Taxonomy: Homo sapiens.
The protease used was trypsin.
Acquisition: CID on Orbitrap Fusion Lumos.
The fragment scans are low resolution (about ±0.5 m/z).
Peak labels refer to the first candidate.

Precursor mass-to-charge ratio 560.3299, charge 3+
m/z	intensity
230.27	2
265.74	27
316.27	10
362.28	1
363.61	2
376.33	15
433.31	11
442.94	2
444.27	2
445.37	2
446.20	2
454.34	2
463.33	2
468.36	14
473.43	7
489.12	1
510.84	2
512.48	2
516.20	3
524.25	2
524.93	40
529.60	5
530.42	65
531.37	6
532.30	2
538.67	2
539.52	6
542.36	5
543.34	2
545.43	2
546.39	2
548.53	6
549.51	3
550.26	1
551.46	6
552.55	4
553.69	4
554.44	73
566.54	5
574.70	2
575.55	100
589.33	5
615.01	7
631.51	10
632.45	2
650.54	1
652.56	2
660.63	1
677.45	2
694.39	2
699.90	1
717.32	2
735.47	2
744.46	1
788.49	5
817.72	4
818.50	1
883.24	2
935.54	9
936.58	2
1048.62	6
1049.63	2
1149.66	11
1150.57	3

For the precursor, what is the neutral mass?
A neutral mass of 1677.968 Da follows from (m/z − 1.00728) × 3.

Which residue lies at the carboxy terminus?
K = lysine.

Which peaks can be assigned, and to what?
575.55: b8++; 554.44: parent-H2O+++; 530.42: y3; 524.93: b7++; 265.74: y3++; 376.33: y1; 468.36: b6++; 1149.66: b8; 433.31: y2; 631.51: y4; 316.27: y4++; 935.54: b6; 615.01: b9-H2O++; 1048.62: b7; 788.49: b5; 1150.57: b8 isotope; 510.84: y7++; 1049.63: b7 isotope; 936.58: b6 isotope; 632.45: y4 isotope

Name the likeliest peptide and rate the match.
1) [+229.1629]-TISQEFLTPGK[+229.1629] (prob. 0.99)